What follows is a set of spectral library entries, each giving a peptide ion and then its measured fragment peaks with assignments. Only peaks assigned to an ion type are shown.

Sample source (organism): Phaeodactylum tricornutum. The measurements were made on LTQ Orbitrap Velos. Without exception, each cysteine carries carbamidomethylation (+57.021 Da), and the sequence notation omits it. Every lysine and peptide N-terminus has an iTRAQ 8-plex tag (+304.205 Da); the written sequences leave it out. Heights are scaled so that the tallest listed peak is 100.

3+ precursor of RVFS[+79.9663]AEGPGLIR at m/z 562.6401
175.12	11	y1
231.16	2	b1²⁺
278.18	2	y5²⁺
354.23	2	b3²⁺
388.74	8	b4-H3PO4²⁺
424.26	4	b5-H3PO4²⁺
458.31	1	y4
488.78	5	b6-H3PO4²⁺
517.29	5	b7-H3PO4²⁺
529.98	100	prec-H3PO4³⁺
543.36	2	b2-NH3
555.36	3	y5
594.33	9	b9-H3PO4²⁺
612.38	9	y6
650.87	3	b10-H3PO4²⁺
741.43	3	y7
812.47	2	y8
881.49	2	y9-H3PO4
Estimated confidence: very strong, 99%

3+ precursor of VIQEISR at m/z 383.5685
102.05	2	Imm-E
175.12	22	y1
240.10	3	QE-H2O internal
242.15	2	IQ internal
245.12	15	y2-NH3
258.11	7	QE internal
262.15	17	y2
305.21	20	whole tag
307.67	8	y5-H2O²⁺
358.21	2	y3-NH3
375.23	25	y3
376.28	9	a1
404.28	100	b1
486.27	5	y4-H2O
504.28	43	y4
517.36	10	b2
614.33	5	y5-H2O
615.31	27	y5-NH3
632.33	44	y5
745.42	9	y6
Estimated confidence: very strong, 99%

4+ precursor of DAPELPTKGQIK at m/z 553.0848
102.05	4	Imm-E
171.11	4	PT-CO internal
199.11	7	PT internal
227.10	16	PE internal
305.22	12	whole tag
420.24	23	b1
451.32	39	y1
460.63	25	y7³⁺
463.28	5	a2
491.28	55	b2
564.40	19	y2
591.39	10	y5²⁺
641.92	12	y6²⁺
681.44	7	y7-H2O²⁺
688.44	7	PTKG internal
689.38	11	a4
690.44	94	y7²⁺
717.37	100	b4
719.44	4	TKGQ internal
746.98	7	y8²⁺
749.48	17	y4
802.46	8	a5
816.49	5	PTKGQ internal
830.46	26	b5
Estimated confidence: very strong, 99%